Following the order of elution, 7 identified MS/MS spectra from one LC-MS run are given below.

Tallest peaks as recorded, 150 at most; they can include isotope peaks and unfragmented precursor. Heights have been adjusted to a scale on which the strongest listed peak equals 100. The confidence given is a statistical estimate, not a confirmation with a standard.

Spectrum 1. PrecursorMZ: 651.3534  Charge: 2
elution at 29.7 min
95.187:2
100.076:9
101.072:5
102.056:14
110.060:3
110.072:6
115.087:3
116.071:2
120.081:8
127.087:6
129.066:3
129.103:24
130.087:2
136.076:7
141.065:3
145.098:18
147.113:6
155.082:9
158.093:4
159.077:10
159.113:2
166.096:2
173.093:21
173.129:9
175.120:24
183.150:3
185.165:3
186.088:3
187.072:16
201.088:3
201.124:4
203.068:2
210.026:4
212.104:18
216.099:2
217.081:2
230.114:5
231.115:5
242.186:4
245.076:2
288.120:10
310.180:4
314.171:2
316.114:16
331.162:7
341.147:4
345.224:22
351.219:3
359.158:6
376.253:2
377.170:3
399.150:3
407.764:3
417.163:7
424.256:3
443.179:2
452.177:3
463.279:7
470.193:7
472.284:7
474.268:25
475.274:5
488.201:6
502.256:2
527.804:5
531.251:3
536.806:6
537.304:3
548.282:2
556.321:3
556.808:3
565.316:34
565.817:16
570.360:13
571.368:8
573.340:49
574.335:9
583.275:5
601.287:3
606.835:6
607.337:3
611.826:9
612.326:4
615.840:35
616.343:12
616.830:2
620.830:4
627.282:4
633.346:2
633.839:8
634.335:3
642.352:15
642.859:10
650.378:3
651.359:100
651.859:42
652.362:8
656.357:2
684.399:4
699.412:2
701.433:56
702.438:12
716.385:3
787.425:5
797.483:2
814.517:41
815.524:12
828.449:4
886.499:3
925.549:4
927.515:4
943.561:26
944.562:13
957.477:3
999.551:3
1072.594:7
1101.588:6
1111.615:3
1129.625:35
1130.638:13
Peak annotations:
175.120: y1
345.224: y3
474.268: y4
573.340: y5
701.433: y6
351.219: y6 2+
814.517: y7
407.764: y7 2+
943.561: y8
472.284: y8 2+
1072.594: y9
536.806: y9 2+
1129.625: y10
565.316: y10 2+
615.840: y11 2+
173.093: b2
230.114: b3
359.158: b4
488.201: b5
601.287: b6
828.449: b8
158.093: y1-NH3
925.549: y8-H2O
463.279: y8-H2O 2+
527.804: y9-H2O 2+
1111.615: y10-H2O
556.808: y10-NH3 2+
606.835: y11-H2O 2+
155.082: b2-H2O
212.104: b3-H2O
341.147: b4-H2O
470.193: b5-H2O
583.275: b6-H2O
145.098: a2
331.162: a4
642.352: parent-H2O 2+
651.359: parent 2+
141.065: internal TG-H2O
159.077: internal TG
187.072: internal GE
242.186: internal LK
288.120: internal TGE
316.114: internal GEE
417.163: internal TGEE
102.056: imm(E)
475.274: y4 M+1
537.304: y9 2+ M+1
565.817: y10 2+ M+1
607.337: y11-H2O 2+ M+1
616.343: y11 2+ M+1
642.859: parent-H2O 2+ M+1
651.859: parent 2+ M+1
652.362: parent 2+ M+2
702.438: y6 M+1
815.524: y7 M+1
944.562: y8 M+1
Interpretation: ATGEELKVEGLR
Reliability: 0.99
Monoisotopic mass: 1300.6987 Da | Error: -4.9 ppm | Matched intensity: 75% | Cleavages seen: 10 of 11 | Source protein: Rab GDP dissociation inhibitor (FUG_LOCUS356141, A0A2H3FGT7)

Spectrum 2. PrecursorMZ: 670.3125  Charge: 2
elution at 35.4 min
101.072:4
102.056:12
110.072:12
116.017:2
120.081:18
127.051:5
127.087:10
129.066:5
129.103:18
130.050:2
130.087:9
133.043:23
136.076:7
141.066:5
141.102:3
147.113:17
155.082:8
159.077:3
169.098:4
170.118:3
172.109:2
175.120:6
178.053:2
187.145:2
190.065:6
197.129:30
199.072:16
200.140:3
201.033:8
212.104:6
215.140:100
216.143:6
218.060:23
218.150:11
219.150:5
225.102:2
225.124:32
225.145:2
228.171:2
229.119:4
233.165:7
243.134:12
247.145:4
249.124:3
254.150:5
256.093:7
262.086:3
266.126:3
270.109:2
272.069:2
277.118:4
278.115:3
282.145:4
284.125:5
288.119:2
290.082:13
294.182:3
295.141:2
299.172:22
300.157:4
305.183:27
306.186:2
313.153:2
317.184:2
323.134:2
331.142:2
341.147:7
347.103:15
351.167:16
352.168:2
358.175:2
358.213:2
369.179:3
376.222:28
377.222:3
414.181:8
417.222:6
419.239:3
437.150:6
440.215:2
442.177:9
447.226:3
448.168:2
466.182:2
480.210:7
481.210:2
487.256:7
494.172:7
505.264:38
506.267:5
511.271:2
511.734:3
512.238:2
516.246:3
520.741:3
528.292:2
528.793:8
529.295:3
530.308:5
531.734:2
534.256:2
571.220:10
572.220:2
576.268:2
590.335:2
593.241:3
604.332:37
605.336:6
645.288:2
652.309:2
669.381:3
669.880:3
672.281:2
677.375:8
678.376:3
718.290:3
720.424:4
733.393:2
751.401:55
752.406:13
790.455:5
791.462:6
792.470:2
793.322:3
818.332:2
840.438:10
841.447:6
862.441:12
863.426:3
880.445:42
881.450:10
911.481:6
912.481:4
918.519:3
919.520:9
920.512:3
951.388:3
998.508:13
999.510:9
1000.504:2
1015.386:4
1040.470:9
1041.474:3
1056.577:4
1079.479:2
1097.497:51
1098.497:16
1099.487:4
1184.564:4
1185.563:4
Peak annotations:
147.113: y1
218.150: y2
305.183: y3
376.222: y4
505.264: y5
604.332: y6
751.401: y7
880.445: y8
1040.470: y9
520.741: y9 2+
1097.497: y10
243.134: b2
300.157: b3
129.103: y1-H2O
130.087: y1-NH3
200.140: y2-H2O
358.213: y4-H2O
487.256: y5-H2O
733.393: y7-H2O
862.441: y8-H2O
511.734: y9-H2O 2+
1079.479: y10-H2O
225.124: b2-H2O
282.145: b3-H2O
442.177: b4-H2O
571.220: b5-H2O
718.290: b6-H2O
102.056: a1
215.140: a2
141.066: internal AS-H2O
159.077: internal AS
190.065: internal GC[+57.0215]-CO
218.060: internal GC[+57.0215]
219.150: internal FV-CO
229.119: internal VE
247.145: internal FV
249.124: internal EF-CO
262.086: internal C[+57.0215]E-CO
270.109: internal EAS-H2O
272.069: internal C[+57.0215]E-H2O
277.118: internal EF
288.119: internal EAS
290.082: internal C[+57.0215]E
331.142: internal LGC[+57.0215]
347.103: internal GC[+57.0215]E
437.150: internal C[+57.0215]EF
447.226: internal FVEA
494.172: internal GC[+57.0215]EF
120.081: imm(F)
133.043: imm(C(cam))
216.143: a2 M+1
306.186: y3 M+1
377.222: y4 M+1
506.267: y5 M+1
512.238: y9-H2O 2+ M+1
572.220: b5-H2O M+1
605.336: y6 M+1
752.406: y7 M+1
881.450: y8 M+1
1041.474: y9 M+1
1098.497: y10 M+1
Interpretation: ELGC[+57.0215]EFVEASAK
Reliability: 0.99
Monoisotopic mass: 1338.6126 Da | Error: -1.6 ppm | Matched intensity: 64% | Cleavages seen: 10 of 11 | Source protein: Uncharacterized protein (FUG_LOCUS35186, A0A2H3G5E7)

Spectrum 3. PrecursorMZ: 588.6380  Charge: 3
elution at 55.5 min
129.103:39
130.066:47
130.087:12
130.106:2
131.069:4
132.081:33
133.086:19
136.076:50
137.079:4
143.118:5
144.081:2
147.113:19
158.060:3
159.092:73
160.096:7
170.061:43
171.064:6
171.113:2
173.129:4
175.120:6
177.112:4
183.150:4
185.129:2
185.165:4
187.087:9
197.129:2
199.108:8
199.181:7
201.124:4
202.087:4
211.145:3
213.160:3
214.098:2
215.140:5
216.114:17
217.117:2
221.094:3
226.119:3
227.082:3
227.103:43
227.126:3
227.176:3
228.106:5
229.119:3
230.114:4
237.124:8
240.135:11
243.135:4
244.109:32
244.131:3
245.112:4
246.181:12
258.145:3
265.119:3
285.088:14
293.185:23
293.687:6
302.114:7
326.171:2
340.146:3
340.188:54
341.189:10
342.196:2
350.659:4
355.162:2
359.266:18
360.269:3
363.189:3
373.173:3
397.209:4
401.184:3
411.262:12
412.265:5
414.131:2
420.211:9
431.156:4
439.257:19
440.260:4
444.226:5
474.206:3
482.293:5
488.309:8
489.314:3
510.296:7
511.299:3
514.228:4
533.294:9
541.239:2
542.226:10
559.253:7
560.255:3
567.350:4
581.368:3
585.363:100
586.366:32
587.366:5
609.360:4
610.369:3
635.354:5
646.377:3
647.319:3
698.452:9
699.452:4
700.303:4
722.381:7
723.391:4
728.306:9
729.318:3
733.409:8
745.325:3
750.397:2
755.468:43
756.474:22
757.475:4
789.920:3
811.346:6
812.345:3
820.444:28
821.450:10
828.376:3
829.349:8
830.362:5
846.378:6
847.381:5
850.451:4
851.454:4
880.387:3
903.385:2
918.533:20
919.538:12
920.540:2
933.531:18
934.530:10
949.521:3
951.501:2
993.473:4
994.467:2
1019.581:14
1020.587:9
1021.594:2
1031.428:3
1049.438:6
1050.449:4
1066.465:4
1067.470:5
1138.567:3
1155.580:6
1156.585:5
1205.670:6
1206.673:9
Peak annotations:
147.113: y1
246.181: y2
359.266: y3
488.309: y4
585.363: y5
293.185: y5 2+
698.452: y6
755.468: y7
918.533: y8
1019.581: y9
510.296: y9 2+
1205.670: y10
302.114: b2
431.156: b3
559.253: b4
745.325: b5
373.173: b5 2+
846.378: b6
1066.465: b8
129.103: y1-H2O
130.087: y1-NH3
567.350: y5-H2O
541.239: b4-H2O
542.226: b4-NH3
728.306: b5-NH3
828.376: b6-H2O
829.349: b6-NH3
1049.438: b8-NH3
143.118: internal GL-CO
171.113: internal GL
183.150: internal LP-CO
185.165: internal LV-CO
199.108: internal PE-CO
211.145: internal LP
213.160: internal LV
215.140: internal EL-CO
221.094: internal YG
227.103: internal PE
237.124: internal TY-CO
240.135: internal EK-H2O
243.135: internal EL
258.145: internal EK
265.119: internal TY
340.188: internal LPE
397.209: internal GLPE
439.257: internal PELV
444.226: internal EKW
136.076: imm(Y)
159.092: imm(W)
130.106: y1-H2O M+1
137.079: imm(Y) M+1
160.096: imm(W) M+1
228.106: internal PE M+1
293.687: y5 2+ M+1
341.189: internal LPE M+1
342.196: internal LPE M+2
360.269: y3 M+1
440.260: internal PELV M+1
489.314: y4 M+1
560.255: b4 M+1
586.366: y5 M+1
587.366: y5 M+2
699.452: y6 M+1
756.474: y7 M+1
757.475: y7 M+2
847.381: b6 M+1
919.538: y8 M+1
920.540: y8 M+2
1020.587: y9 M+1
1021.594: y9 M+2
1050.449: b8-NH3 M+1
1067.470: b8 M+1
1206.673: y10 M+1
Interpretation: WDEKWTYGLPELVK
Reliability: 0.99
Monoisotopic mass: 1762.8930 Da | Error: -0.5 ppm | Matched intensity: 62% | Cleavages seen: 12 of 13 | Source protein: Semialdehyde dehydrogenase NAD-binding domain-containing protein (FUG_LOCUS89257, A0A2H3H9Z3)

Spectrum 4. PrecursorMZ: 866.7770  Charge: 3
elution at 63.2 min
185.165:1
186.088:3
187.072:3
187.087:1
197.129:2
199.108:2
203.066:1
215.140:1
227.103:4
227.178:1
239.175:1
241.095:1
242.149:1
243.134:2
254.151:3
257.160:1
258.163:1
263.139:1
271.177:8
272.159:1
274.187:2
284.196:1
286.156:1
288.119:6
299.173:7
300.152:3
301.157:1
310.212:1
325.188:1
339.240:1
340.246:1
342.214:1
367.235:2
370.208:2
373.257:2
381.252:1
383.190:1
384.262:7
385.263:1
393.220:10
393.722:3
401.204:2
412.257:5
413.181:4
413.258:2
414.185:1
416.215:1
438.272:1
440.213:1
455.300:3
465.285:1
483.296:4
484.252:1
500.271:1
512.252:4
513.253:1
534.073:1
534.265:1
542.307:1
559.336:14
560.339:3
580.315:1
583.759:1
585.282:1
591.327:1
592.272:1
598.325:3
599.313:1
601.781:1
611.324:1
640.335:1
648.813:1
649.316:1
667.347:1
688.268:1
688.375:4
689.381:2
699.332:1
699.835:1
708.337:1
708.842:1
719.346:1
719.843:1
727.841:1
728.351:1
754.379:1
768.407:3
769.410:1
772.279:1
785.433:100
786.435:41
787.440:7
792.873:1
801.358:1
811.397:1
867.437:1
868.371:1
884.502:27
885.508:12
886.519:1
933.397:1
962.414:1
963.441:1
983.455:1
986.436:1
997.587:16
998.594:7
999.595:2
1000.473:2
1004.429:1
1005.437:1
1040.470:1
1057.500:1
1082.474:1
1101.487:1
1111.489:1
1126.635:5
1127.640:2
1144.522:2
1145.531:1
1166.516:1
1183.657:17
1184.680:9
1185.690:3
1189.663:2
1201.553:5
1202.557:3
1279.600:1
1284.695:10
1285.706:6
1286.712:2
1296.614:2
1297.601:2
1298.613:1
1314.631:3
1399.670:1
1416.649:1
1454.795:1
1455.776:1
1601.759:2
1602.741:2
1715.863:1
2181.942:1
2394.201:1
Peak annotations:
274.187: y2
373.257: y3
559.336: y4
688.375: y5
785.433: y6
393.220: y6 2+
884.502: y7
997.587: y8
1126.635: y9
1183.657: y10
1284.695: y11
1454.795: y13
186.088: b3
299.173: b4
412.257: b5
483.296: b6
598.325: b7
1000.473: b11
1057.500: b12
1144.522: b13
1201.553: b14
1314.631: b15
1601.759: b18
257.160: y2-NH3
542.307: y4-NH3
768.407: y6-NH3
465.285: b6-H2O
580.315: b7-H2O
667.347: b8-H2O
754.379: b9-H2O
983.455: b11-NH3
1040.470: b12-NH3
1296.614: b15-H2O
1297.601: b15-NH3
271.177: a4
384.262: a5
455.300: a6
187.072: internal AD
197.129: internal VP
199.108: internal PE-CO
203.066: internal DS
215.140: internal LT
227.103: internal PE
227.178: internal LL
242.149: internal AGL
243.134: internal EL
254.151: internal GLT-H2O
258.163: internal WV-CO
272.159: internal GLT
284.196: internal GLL
286.156: internal WV
288.119: internal TGE
310.212: internal LVP
401.204: internal LTGE
413.181: internal PEW
512.252: internal VPEW
611.324: internal PEWVV
385.263: a5 M+1
393.722: y6 2+ M+1
413.258: b5 M+1
414.185: internal PEW M+1
513.253: internal VPEW M+1
560.339: y4 M+1
689.381: y5 M+1
769.410: y6-NH3 M+1
786.435: y6 M+1
787.440: y6 M+2
885.508: y7 M+1
886.519: y7 M+2
998.594: y8 M+1
999.595: y8 M+2
1127.640: y9 M+1
1145.531: b13 M+1
1202.557: b14 M+1
1285.706: y11 M+1
1286.712: y11 M+2
1298.613: b15-NH3 M+1
Interpretation: GAGLLADSSNNGSGLTGELVPEWVVR
Reliability: 0.99
Monoisotopic mass: 2597.3085 Da | Error: +0.2 ppm | Matched intensity: 84% | Cleavages seen: 19 of 25 | Source protein: GCS light chain (FUG_LOCUS506485, A0A2H3H1I5)

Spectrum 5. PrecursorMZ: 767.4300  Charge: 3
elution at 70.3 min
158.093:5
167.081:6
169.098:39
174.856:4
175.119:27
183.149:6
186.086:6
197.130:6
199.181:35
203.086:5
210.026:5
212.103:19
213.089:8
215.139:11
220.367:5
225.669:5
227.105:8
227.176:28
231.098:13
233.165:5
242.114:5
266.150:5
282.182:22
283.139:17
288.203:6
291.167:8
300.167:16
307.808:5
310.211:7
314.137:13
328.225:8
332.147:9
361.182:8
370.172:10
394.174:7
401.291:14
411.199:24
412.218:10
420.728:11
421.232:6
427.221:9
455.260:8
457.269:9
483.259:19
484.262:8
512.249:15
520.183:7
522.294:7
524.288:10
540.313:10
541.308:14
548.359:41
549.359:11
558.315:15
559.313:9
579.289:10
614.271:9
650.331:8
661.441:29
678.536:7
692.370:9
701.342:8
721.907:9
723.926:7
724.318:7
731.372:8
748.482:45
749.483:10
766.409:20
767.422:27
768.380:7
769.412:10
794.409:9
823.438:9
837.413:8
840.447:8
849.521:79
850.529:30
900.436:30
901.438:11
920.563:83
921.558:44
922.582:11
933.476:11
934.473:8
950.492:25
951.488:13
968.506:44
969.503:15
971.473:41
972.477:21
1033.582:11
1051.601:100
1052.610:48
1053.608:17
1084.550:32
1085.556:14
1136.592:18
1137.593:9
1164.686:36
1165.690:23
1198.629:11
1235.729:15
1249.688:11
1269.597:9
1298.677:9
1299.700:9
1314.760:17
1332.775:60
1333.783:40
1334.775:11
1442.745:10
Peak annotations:
175.119: y1
288.203: y2
401.291: y3
548.359: y4
661.441: y5
748.482: y6
849.521: y7
920.563: y8
1051.601: y9
1164.686: y10
1235.729: y11
1332.775: y12
227.176: b2
328.225: b3
457.269: b4
558.315: b5
769.412: b7
840.447: b8
968.506: b9
1136.592: b11
1249.688: b12
158.093: y1-NH3
1033.582: y9-H2O
1314.760: y12-H2O
721.907: y13-H2O 2+
310.211: b3-H2O
540.313: b5-H2O
823.438: b8-NH3
950.492: b9-H2O
199.181: a2
169.098: internal PA
186.086: internal NA
197.130: internal LT-H2O
203.086: internal MA
212.103: internal PN
213.089: internal TE-H2O
215.139: internal LT
231.098: internal TE
282.182: internal PAI
283.139: internal PNA
314.137: internal TET-H2O
332.147: internal TET
411.199: internal PNAQ
484.262: internal PAIMA
579.289: internal PNAQPA
549.359: y4 M+1
749.483: y6 M+1
850.529: y7 M+1
951.488: b9-H2O M+1
969.503: b9 M+1
1052.610: y9 M+1
1053.608: y9 M+2
1137.593: b11 M+1
1165.690: y10 M+1
1333.783: y12 M+1
1334.775: y12 M+2
Interpretation: LLTETPNAQPAIMATSIFILR
Reliability: 0.99
Monoisotopic mass: 2299.2610 Da | Error: +3.1 ppm | Matched intensity: 66% | Cleavages seen: 18 of 20

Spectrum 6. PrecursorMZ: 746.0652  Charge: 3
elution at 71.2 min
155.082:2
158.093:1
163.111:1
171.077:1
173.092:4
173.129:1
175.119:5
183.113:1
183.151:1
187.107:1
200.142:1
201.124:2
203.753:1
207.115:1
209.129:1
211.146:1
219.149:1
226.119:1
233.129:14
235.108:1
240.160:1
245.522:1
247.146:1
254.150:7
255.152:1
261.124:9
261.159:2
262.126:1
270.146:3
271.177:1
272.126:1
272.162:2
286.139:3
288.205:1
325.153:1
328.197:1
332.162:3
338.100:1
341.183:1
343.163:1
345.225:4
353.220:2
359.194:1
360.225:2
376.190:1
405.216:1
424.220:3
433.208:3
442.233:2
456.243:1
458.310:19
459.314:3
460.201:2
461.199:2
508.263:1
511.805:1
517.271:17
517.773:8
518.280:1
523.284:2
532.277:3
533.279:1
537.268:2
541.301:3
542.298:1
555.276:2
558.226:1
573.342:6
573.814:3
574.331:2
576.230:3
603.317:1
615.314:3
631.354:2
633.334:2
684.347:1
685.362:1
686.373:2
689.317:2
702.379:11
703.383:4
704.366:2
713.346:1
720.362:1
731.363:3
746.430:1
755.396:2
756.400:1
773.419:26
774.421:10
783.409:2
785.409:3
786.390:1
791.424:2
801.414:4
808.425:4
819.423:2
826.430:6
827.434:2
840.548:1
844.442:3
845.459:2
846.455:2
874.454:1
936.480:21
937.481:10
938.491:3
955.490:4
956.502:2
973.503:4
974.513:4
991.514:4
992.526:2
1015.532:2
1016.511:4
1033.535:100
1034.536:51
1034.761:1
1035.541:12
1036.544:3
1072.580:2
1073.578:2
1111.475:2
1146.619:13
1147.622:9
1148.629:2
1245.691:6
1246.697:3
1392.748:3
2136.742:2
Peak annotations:
175.119: y1
288.205: y2
345.225: y3
458.310: y4
573.342: y5
702.379: y6
773.419: y7
936.480: y8
1033.535: y9
517.271: y9 2+
1146.619: y10
573.814: y10 2+
1245.691: y11
1392.748: y12
173.092: b2
272.162: b3
359.194: b4
731.363: b8
844.442: b9
991.514: b10
158.093: y1-NH3
271.177: y2-NH3
328.197: y3-NH3
1015.532: y9-H2O
1016.511: y9-NH3
508.263: y9-H2O 2+
155.082: b2-H2O
254.150: b3-H2O
341.183: b4-H2O
442.233: b5-H2O
541.301: b6-H2O
713.346: b8-H2O
826.430: b9-H2O
973.503: b10-H2O
1072.580: b11-H2O
173.129: internal TV-CO
183.113: internal TV-H2O
183.151: internal LP-CO
187.107: internal VS
201.124: internal TV
207.115: internal YA-CO
211.146: internal LP
219.149: internal FV-CO
233.129: internal PY-CO
235.108: internal YA
247.146: internal FV
261.124: internal PY
261.159: internal LF
272.126: internal VGD
286.139: internal GDL
332.162: internal PYA
376.190: internal DLF
433.208: internal GDLF
576.230: internal PYAED
689.317: internal PYAEDI
255.152: b3-H2O M+1
262.126: internal PY M+1
459.314: y4 M+1
517.773: y9 2+ M+1
703.383: y6 M+1
774.421: y7 M+1
827.434: b9-H2O M+1
937.481: y8 M+1
938.491: y8 M+2
974.513: b10-H2O M+1
992.526: b10 M+1
1034.536: y9 M+1
1035.541: y9 M+2
1036.544: y9 M+3
1147.622: y10 M+1
1148.629: y10 M+2
1246.697: y11 M+1
Interpretation: ATVSTVGDLFVLPYAEDIGLR
Reliability: 0.99
Monoisotopic mass: 2235.1787 Da | Error: -2.2 ppm | Matched intensity: 83% | Cleavages seen: 16 of 20

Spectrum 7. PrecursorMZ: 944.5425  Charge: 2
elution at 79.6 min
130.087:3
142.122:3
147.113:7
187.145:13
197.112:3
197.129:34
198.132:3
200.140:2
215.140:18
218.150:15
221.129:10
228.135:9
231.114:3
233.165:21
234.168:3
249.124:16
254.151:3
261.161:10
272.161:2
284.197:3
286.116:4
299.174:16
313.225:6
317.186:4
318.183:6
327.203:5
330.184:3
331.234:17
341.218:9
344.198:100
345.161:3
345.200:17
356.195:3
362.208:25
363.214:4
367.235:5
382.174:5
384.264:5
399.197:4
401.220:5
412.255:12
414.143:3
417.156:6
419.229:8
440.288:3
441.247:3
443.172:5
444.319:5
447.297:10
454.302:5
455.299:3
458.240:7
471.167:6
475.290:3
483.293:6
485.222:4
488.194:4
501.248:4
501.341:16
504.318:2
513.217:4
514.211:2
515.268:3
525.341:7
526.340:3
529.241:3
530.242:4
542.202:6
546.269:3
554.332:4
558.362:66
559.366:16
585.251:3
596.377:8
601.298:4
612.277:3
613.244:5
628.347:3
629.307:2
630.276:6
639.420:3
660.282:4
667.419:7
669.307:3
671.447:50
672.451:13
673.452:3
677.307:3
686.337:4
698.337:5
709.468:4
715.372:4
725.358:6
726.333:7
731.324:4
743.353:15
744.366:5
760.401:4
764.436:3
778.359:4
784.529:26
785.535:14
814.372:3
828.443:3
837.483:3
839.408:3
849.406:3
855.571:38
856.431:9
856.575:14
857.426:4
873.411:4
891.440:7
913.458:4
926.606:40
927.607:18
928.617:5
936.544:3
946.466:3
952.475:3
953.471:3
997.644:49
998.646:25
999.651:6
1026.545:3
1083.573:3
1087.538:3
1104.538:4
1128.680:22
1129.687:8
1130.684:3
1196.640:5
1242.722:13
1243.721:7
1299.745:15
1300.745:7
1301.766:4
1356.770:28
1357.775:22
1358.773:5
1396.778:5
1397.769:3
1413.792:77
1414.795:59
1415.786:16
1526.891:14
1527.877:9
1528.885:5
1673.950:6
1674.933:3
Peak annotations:
147.113: y1
218.150: y2
331.234: y3
444.319: y4
501.341: y5
558.362: y6
671.447: y7
784.529: y8
855.571: y9
926.606: y10
997.644: y11
1128.680: y12
1242.722: y13
1299.745: y14
1356.770: y15
1413.792: y16
1673.950: y18
837.483: y18 2+
215.140: b2
362.208: b3
475.290: b4
760.401: b8
891.440: b9
130.087: y1-NH3
200.140: y2-H2O
313.225: y3-H2O
197.129: b2-H2O
344.198: b3-H2O
628.347: b7-H2O
187.145: a2
447.297: a4
221.129: internal TF-CO
228.135: internal LGG
231.114: internal TF-H2O
233.165: internal FL-CO
249.124: internal TF
261.161: internal FL
284.197: internal IIG
286.116: internal GGGN
318.183: internal FLG
327.203: internal AAAI
341.218: internal IIGG
345.161: internal MAAA
419.229: internal TFLG
198.132: b2-H2O M+1
234.168: internal FL-CO M+1
345.200: b3-H2O M+1
363.214: b3 M+1
559.366: y6 M+1
672.451: y7 M+1
673.452: y7 M+2
785.535: y8 M+1
856.575: y9 M+1
927.607: y10 M+1
928.617: y10 M+2
998.646: y11 M+1
999.651: y11 M+2
1129.687: y12 M+1
1130.684: y12 M+2
1243.721: y13 M+1
1300.745: y14 M+1
1357.775: y15 M+1
1358.773: y15 M+2
1414.795: y16 M+1
Interpretation: ITFLGGGNMAAAIIGGLLAK
Reliability: 0.99
Monoisotopic mass: 1887.0652 Da | Error: +2.8 ppm | Matched intensity: 73% | Cleavages seen: 18 of 19 | Source protein: Pyrroline-5-carboxylate reductase (FUG_LOCUS402546, A0A2H3GAS8)

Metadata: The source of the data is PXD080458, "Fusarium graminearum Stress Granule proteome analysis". This one is from Fusarium graminearum. The study characterises heat shock-induced stress granule-like structures in the wheat pathogen Fusarium graminearum, using purification followed by RNA-seq and proteomics. Proteins in the stress granule-enriched fraction were compared with whole-cell lysate under heat shock to find putative stress granule components, such as the mRNA export factor FgYra1. The sample: extract: stress granule-enriched fraction. Protein digestion was performed with trypsin. Acquisition instrument: Q Exactive.